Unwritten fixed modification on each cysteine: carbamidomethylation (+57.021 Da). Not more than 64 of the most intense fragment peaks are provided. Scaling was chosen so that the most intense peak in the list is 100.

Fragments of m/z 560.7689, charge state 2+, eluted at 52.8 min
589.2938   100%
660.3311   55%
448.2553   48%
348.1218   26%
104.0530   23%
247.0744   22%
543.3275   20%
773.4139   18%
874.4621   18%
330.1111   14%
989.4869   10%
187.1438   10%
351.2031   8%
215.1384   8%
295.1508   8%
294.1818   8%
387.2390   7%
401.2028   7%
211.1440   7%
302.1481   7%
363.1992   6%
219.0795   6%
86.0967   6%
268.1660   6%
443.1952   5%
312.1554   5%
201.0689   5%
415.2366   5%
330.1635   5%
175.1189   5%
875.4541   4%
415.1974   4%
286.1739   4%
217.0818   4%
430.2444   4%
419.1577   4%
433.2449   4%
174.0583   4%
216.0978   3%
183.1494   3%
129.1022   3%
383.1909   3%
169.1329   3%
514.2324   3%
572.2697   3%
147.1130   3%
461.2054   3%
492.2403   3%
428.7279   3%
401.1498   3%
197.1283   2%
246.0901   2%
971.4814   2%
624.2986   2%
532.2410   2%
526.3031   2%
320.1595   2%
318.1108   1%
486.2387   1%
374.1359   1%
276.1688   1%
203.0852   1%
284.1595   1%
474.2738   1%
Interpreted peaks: 86.0967 (imm(L/I)) | 104.0530 (imm(M)) | 175.1189 (y_1+) | 187.1438 (internal TL-CO) | 197.1283 (internal TL-H2O) | 215.1384 (internal TL) | 217.0818 (internal DT) | 219.0795 (a_2+) | 247.0744 (b_2+) | 268.1660 (internal TLA-H2O) | 276.1688 (y_2+) | 286.1739 (internal TLA) | 295.1508 (y_5++) | 312.1554 (internal DTL-H2O) | 330.1111 (b_3-H2O+) | 330.1635 (internal DTL) | 348.1218 (b_3+) | 363.1992 (y_3+) | 401.2028 (internal DTLA) | 428.7279 (y_8-H2O++) | 443.1952 (b_4-H2O+) | 461.2054 (b_4+) | 486.2387 (y_9-H2O++) | 492.2403 (y_4+) | 514.2324 (b_5-H2O+) | 532.2410 (b_5+) | 572.2697 (y_5-NH3+) | 589.2938 (y_5+) | 660.3311 (y_6+) | 773.4139 (y_7+) | 874.4621 (y_8+) | 971.4814 (y_9-H2O+) | 989.4869 (y_9+)
Proposed sequence: MDTLAPESTR
Probability: 99%
Other possibilities: none
Formula: C45H77N13O18S
Calculated mass: 1119.5230 Da
Backbone bonds with an ion: 9 of 9
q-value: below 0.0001
Protein match: Heme oxygenase PigA (pigA, G3XCZ8)
Precursor neutral mass: 1119.523 Da

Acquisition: Source species: Pseudomonas aeruginosa PAO1. The sample: strain: PAO1; material: cell lysate; medium: iron-starvation medium. The proteins had been digested by trypsin. MS/MS acquired on Q Exactive.